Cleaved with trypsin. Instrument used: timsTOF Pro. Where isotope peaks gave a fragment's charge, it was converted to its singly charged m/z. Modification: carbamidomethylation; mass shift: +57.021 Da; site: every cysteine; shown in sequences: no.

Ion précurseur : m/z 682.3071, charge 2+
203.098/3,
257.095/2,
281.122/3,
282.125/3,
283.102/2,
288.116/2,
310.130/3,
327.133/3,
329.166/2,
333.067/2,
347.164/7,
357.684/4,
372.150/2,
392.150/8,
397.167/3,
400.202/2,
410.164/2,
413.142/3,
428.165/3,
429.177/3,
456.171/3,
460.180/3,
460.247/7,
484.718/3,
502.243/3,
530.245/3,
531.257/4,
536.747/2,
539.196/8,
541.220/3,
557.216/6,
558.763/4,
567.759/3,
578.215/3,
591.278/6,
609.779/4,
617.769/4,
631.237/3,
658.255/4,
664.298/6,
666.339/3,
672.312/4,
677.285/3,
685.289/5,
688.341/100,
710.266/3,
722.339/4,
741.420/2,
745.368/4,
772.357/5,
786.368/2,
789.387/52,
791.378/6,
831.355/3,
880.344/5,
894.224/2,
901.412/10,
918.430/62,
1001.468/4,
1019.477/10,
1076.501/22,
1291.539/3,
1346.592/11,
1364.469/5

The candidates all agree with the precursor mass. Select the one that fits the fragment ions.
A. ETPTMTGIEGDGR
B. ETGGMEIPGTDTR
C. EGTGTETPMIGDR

C, namely EGTGTETPMIGDR.

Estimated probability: 0.99
Peaks accounted for: 347.164 = y3+, 460.247 = y4+, 688.341 = y6+, 789.387 = y7+, 918.430 = y8+, 1019.477 = y9+, 1076.501 = y10+, 288.116 = b3+, 772.357 = y7-NH3+, 901.412 = y8-NH3+, 1001.468 = y9-H2O+, 530.245 = y10-NH3++, 557.216 = b6-H2O+